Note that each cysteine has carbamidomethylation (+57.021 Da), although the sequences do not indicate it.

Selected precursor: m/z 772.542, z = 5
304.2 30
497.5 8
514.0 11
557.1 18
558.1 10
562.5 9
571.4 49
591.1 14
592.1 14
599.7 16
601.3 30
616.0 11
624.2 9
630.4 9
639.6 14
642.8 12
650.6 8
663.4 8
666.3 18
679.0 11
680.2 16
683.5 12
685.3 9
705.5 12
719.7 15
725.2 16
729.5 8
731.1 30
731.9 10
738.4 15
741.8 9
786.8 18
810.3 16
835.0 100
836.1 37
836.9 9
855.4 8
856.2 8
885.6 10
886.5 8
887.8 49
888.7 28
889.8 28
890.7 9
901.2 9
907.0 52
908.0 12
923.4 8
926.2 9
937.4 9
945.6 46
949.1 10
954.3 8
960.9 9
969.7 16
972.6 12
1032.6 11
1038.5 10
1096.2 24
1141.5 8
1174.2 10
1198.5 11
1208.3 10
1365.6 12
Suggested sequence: GDHRDNSPFDGPGGNLAHAFQPGPGIGGDAHFDEDER [90%]
Formula: C164H232N52O58
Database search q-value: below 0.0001
Protein match: Interstitial collagenase (MMP1, P03956)
Neutral mass: 3857.674 Da
Order not fixed by the main ion series: G1-F9, N15-H18, F20-Q21, P22-H31, D33-D35, E36-R37
Explained peaks:
- y2, 304.2
- b9^2, 514.0
- b10^2, 571.4
- b11^2, 599.7
- y5, 663.4
- b14^2, 705.5
- y6, 810.3
- y16^2, 835.0
- y25^3, 855.4
- y26^3, 887.8
- y27^3, 907.0
- b18^2, 923.4
- y28^3, 945.6
- y18^2, 972.6
- b21^2, 1096.2
- b10, 1141.5
- b11, 1198.5

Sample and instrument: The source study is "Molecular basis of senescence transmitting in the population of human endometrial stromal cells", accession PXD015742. The sample was obtained from Homo sapiens. Conditions of this sample: strain: endometrial stromal cells from menstrual blood; material: conditioned medium (secretome); treatment: untreated (young control); medium: serum-free DMEM/F12, 16 h conditioning. The digest was prepared with trypsin. Instrument = LTQ Orbitrap Velos. Fragment m/z values are accurate only to about 0.5.